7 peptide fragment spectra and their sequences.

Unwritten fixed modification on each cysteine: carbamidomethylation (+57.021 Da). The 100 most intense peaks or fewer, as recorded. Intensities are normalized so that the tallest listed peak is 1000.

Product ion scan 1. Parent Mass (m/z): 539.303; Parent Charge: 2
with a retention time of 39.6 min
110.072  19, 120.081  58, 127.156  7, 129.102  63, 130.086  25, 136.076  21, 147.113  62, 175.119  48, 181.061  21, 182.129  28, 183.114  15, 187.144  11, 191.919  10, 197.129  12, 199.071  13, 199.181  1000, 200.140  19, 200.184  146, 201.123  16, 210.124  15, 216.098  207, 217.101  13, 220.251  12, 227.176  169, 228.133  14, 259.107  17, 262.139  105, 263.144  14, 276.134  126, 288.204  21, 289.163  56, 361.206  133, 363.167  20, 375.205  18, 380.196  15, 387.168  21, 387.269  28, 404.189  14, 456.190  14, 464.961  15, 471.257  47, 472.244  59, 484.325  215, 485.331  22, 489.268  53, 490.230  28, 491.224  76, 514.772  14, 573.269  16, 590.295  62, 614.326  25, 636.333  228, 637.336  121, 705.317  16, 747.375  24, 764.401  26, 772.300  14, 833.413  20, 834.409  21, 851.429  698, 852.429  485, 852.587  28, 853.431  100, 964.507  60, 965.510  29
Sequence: LISQFQVDK (0.99)
Calculated mass: 1076.5866 Da
Taxon: Homo sapiens
Peak assignments:
120.081  imm(F)
129.102  y1-H2O
130.086  y1-NH3
147.113  y1
183.114  int IS-H2O
199.181  a2
200.140  int QV-CO
200.184  a2 iso1
201.123  int IS
216.098  int SQ
217.101  int SQ iso1
227.176  b2
228.133  int QV
262.139  y2
263.144  y2 iso1
276.134  int QF
361.206  y3
363.167  int SQF
375.205  int FQV
471.257  y4-H2O
472.244  y4-NH3
489.268  y4
490.230  int FQVD
491.224  int SQFQ
636.333  y5
637.336  y5 iso1
747.375  y6-NH3
764.401  y6
833.413  y7-H2O
834.409  y7-NH3
851.429  y7
852.429  y7 iso1
853.431  y7 iso2
964.507  y8
965.510  y8 iso1

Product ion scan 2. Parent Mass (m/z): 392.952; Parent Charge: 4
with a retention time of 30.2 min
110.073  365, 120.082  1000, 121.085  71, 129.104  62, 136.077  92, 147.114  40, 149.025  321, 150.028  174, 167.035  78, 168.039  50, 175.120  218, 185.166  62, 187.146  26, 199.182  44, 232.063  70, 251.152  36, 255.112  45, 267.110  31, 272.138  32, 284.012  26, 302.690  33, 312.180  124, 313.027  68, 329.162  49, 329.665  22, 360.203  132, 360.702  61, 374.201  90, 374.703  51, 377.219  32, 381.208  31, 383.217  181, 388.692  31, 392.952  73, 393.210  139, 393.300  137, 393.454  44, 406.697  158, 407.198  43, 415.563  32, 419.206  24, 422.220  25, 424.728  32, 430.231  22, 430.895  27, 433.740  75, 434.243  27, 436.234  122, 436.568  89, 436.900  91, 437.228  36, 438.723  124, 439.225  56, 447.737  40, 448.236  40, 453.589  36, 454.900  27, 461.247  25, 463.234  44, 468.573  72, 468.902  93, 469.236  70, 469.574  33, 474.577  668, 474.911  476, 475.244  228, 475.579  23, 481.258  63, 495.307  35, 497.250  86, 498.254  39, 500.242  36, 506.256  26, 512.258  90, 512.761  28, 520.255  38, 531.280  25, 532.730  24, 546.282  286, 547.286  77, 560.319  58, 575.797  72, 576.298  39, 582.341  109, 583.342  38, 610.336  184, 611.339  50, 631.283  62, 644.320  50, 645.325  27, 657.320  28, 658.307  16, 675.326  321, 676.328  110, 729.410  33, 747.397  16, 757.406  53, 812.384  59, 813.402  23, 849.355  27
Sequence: FDRPQLHEYAHR (0.99)
Calculated mass: 1567.7644 Da
Taxon: Homo sapiens
Peak assignments:
110.073  imm(H)
120.082  imm(F)
121.085  imm(F) iso1
136.077  imm(Y)
175.120  y1
251.152  int LH
267.110  int HE
272.138  int DR
312.180  y2
329.162  y5-H2O++
329.665  y5-H2O++ iso1
383.217  y3
388.692  parent-NH3++++
392.952  parent++++
406.697  y6++
407.198  y6++ iso1
419.206  b3
436.234  y10+++
436.568  y10+++ iso1
436.900  y10+++ iso2
447.737  b7++
448.236  b7++ iso1
474.577  y11+++
474.911  y11+++ iso1
475.244  y11+++ iso2
475.579  y11+++ iso3
495.307  int RPQL
497.250  int DRPQ
498.254  int DRPQ iso1
512.258  b8++
512.761  b8++ iso1
546.282  y4
547.286  y4 iso1
575.797  y9++
576.298  y9++ iso1
644.320  b5
645.325  b5 iso1
657.320  y5-H2O
675.326  y5
676.328  y5 iso1
729.410  a6
757.406  b6
812.384  y6

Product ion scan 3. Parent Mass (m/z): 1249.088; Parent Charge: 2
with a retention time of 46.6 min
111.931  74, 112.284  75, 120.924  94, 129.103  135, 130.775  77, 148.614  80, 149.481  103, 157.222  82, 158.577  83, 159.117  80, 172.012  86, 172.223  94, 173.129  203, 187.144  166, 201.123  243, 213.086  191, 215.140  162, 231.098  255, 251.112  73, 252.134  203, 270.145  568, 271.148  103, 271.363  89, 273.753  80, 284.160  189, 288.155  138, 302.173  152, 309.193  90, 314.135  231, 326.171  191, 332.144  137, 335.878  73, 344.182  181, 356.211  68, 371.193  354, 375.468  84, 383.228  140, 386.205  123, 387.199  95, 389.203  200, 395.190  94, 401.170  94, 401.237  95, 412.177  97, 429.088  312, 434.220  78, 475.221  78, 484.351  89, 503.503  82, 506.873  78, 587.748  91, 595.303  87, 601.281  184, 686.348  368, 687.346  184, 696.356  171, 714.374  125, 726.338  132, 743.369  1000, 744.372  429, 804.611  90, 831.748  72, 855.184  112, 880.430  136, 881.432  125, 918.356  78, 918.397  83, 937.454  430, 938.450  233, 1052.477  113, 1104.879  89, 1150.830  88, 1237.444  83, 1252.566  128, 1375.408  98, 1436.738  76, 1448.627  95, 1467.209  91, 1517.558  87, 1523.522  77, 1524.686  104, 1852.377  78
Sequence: LSSLTETIEGVDAEDGHGPGEQQK (0.90)
Calculated mass: 2496.1616 Da
Taxon: Homo sapiens
Peak assignments:
129.103  y1-H2O
173.129  a2
201.123  b2
270.145  b3-H2O
271.148  b3-H2O iso1
284.160  int SLT-H2O
288.155  b3
302.173  int SLT
314.135  int TET-H2O
326.171  int LTE-H2O
332.144  int TET
344.182  int LTE
383.228  b4-H2O
386.205  y3-NH3
389.203  int SSLT
401.170  int EGVD
401.237  b4
686.348  y6
687.346  y6 iso1
714.374  b7-H2O
726.338  y7-NH3
743.369  y7
744.372  y7 iso1
880.430  y8
881.432  y8 iso1
937.454  y9
938.450  y9 iso1
1052.477  y10
1252.566  y12
1448.627  y14-H2O

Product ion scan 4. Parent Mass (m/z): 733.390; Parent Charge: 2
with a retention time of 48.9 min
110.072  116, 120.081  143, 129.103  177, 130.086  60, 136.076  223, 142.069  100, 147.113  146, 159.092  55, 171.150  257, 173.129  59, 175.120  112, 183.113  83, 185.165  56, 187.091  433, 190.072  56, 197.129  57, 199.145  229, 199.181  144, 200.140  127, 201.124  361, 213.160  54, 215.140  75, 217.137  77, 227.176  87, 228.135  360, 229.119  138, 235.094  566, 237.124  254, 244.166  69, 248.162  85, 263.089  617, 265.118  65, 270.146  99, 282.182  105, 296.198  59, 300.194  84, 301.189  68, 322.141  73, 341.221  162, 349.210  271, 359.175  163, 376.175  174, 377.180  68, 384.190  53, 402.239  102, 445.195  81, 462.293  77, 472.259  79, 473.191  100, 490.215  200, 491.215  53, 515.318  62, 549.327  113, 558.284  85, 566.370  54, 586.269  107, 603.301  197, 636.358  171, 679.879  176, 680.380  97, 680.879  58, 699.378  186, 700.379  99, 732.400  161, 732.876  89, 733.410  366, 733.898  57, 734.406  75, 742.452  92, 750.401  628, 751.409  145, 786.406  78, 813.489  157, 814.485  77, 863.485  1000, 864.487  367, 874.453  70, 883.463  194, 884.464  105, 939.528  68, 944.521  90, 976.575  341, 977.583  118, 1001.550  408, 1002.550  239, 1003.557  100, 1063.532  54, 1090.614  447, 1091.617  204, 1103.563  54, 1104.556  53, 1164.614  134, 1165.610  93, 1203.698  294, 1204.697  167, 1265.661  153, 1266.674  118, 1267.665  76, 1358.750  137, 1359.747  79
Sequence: MMLNIINSSITTK (0.90)
Calculated mass: 1464.7680 Da
Taxon: Homo sapiens
Peak assignments:
129.103  y1-H2O
130.086  y1-NH3
147.113  y1
173.129  int SI-CO
183.113  int SI-H2O
197.129  int IT-H2O
199.181  int II-CO
200.140  int LN-CO
201.124  int SI
215.140  int IT
227.176  int II
228.135  int LN
235.094  a2
248.162  y2
263.089  b2
341.221  int LNI
349.210  y3
359.175  int MLN
376.175  b3
377.180  b3 iso1
462.293  y4
472.259  int MLNI
473.191  b4-NH3
490.215  b4
491.215  b4 iso1
549.327  y5
586.269  b5-NH3
603.301  b5
636.358  y6
750.401  y7
751.409  y7 iso1
863.485  y8
864.487  y8 iso1
976.575  y9
977.583  y9 iso1
1090.614  y10
1091.617  y10 iso1
1203.698  y11
1204.697  y11 iso1

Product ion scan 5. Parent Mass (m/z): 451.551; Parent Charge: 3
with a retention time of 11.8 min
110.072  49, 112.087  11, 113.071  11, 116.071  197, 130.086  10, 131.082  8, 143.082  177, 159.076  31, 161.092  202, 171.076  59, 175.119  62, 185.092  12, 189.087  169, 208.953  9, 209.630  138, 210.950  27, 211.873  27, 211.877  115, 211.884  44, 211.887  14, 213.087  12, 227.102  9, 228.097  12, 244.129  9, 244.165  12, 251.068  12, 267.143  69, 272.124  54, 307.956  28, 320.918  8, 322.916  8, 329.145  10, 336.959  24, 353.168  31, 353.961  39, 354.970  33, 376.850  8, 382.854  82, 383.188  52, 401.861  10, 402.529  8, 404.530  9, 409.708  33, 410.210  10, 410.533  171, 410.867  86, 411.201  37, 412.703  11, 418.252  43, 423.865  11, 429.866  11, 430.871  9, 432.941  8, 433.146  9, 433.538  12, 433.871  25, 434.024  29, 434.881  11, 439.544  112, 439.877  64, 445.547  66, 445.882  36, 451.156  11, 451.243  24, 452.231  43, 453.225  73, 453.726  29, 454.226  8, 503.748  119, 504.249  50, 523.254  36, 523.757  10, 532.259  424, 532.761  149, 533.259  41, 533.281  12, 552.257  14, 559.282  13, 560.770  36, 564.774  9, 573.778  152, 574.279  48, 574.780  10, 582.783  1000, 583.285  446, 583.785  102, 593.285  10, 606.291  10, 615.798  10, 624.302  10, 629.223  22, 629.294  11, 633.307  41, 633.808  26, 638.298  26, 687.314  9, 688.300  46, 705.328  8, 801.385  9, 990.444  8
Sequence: STTGTSIGDDSRR (0.99)
Calculated mass: 1351.6328 Da
Taxon: Homo sapiens
Peak assignments:
112.087  imm(R-NH3)
131.082  int TG-CO
159.076  int TG
161.092  a2
171.076  b2-H2O
175.119  y1
189.087  b2
209.630  y3++
267.143  y4++
272.124  b3-H2O
329.145  b4-H2O
353.168  y6++
409.708  y7++
410.210  y7++ iso1
418.252  y3
445.547  parent-H2O+++
445.882  parent-H2O+++ iso1
453.225  y8++
453.726  y8++ iso1
454.226  y8++ iso2
503.748  y9++
504.249  y9++ iso1
523.254  y10-H2O++
523.757  y10-H2O++ iso1
532.259  y10++
532.761  y10++ iso1
533.259  y10++ iso2
533.281  y4
573.778  y11-H2O++
574.279  y11-H2O++ iso1
574.780  y11-H2O++ iso2
582.783  y11++
583.285  y11++ iso1
583.785  y11++ iso2
624.302  y12-H2O++
633.307  y12++
633.808  y12++ iso1
687.314  y6-H2O
688.300  y6-NH3
801.385  y7-NH3

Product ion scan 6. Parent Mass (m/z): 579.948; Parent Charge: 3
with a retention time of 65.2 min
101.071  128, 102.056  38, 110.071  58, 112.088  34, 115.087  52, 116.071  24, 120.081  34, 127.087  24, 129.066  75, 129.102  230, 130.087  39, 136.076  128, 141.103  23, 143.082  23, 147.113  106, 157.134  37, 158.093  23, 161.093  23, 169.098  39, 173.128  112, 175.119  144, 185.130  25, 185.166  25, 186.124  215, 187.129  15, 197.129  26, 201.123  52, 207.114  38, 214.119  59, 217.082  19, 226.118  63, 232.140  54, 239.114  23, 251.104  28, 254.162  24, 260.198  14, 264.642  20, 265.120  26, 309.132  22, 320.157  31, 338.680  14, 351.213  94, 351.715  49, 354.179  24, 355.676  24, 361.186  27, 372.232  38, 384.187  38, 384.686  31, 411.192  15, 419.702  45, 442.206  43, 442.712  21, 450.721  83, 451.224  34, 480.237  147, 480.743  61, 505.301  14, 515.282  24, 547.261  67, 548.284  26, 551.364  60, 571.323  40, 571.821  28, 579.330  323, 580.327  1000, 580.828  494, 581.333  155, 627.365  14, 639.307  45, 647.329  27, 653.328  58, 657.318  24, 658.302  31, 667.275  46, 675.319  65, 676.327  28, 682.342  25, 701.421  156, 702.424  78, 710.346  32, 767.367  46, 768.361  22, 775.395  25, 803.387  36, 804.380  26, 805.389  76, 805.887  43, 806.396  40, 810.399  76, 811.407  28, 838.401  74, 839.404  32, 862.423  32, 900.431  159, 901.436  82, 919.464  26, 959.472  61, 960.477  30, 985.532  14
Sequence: GAPRPCQAPQQWEGR (0.99)
Calculated mass: 1736.8165 Da
Taxon: Homo sapiens
Peak assignments:
101.071  a2
102.056  imm(E)
112.088  imm(R-NH3)
129.066  b2
158.093  y1-NH3
175.119  y1
226.118  b3
232.140  y2
320.157  b6++
351.213  int PRP
354.179  int PQQ
361.186  y3
384.187  b7++
384.686  b7++ iso1
411.192  b8-NH3++
419.702  b8++
442.206  y7-NH3++
442.712  y7-NH3++ iso1
450.721  y7++
451.224  y7++ iso1
547.261  y4
639.307  b6
657.318  y5-H2O
658.302  y5-NH3
675.319  y5
676.327  y5 iso1
710.346  int PRPCQA
767.367  b7
803.387  y6
805.389  y13++
805.887  y13++ iso1
806.396  y13++ iso2
838.401  b8
839.404  b8 iso1
900.431  y7
901.436  y7 iso1

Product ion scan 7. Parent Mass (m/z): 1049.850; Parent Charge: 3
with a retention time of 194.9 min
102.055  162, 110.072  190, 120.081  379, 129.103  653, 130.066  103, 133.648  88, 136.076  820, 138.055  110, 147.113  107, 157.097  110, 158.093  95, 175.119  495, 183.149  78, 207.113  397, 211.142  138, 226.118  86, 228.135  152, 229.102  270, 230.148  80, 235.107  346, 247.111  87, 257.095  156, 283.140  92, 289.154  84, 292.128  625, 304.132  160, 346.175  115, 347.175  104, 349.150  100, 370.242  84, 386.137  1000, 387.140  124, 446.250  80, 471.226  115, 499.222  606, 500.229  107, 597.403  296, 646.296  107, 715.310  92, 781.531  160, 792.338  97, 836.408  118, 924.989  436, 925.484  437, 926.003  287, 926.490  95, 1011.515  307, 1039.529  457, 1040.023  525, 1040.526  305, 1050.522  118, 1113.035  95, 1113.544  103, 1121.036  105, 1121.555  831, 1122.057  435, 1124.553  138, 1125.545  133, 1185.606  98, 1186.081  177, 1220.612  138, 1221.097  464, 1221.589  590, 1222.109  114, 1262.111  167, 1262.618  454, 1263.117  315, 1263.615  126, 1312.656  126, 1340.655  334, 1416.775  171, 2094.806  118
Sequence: AYGLGVM[Oxidation]AQYGGDNYRPFCTEALPLLVR (0.90)
Calculated mass: 3146.5318 Da
Taxon: Homo sapiens
Peak assignments:
102.055  imm(E)
120.081  imm(F)
136.076  imm(Y)
158.093  y1-NH3
175.119  y1
207.113  a2
228.135  int GLG
235.107  b2
292.128  b3
304.132  int GVM[Oxidation]
349.150  int QYG
370.242  y3-NH3
597.403  y5
781.531  y7
924.989  y15++
925.484  y15++ iso1
1039.529  y18++
1040.023  y18++ iso1
1040.526  y18++ iso2
1220.612  y21++

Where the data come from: organism=Homo sapiens. These are HCD spectra.